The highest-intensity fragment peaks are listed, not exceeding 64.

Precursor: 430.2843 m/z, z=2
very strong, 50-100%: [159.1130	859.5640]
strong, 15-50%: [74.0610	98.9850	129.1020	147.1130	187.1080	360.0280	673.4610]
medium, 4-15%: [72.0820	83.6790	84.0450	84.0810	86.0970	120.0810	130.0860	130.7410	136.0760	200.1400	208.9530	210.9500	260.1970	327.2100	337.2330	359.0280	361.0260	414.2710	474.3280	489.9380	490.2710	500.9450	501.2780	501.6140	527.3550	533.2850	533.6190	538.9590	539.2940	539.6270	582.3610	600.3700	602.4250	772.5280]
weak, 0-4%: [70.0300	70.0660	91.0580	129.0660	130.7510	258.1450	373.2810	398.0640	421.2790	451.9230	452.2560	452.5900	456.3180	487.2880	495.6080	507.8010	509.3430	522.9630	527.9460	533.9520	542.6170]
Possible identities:
  SVAKTILK | 99%
Mods: none | Elemental formula: C39H74N10O11 | Precursor mass error: +0.2 ppm | Matched intensity: 68% | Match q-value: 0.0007 | Precursor neutral mass: 858.554 Da | Order not shown by the fragments: none
Interpreted peaks: 72.08 [Imm-V], 74.06 [Imm-T], 84.08 [Imm-K-NH3], 86.10 [Imm-L/I], 129.10 [y1-H2O], 130.09 [y1-NH3], 147.11 [y1], 159.11 [a2], 187.11 [b2], 200.14 [internal-AK], 258.15 [b3], 260.20 [y2], 337.23 [y6 2+], 373.28 [y3], 414.27 [internal-AKTI], 421.28 [parent-H2O 2+], 456.32 [y4-H2O], 474.33 [y4], 487.29 [b5], 582.36 [b6-H2O], 600.37 [b6], 602.43 [y5], 673.46 [y6], 772.53 [y7], 859.56 [parent]

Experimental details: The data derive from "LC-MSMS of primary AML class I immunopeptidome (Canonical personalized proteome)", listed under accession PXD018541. Source species: Homo sapiens. Experimental condition: material: leukemic blasts; clinical group: acute myeloid leukemia; extract: MHC class I peptides. Protease treatment was omitted before the peptides were measured. Source instrument: Q Exactive HF.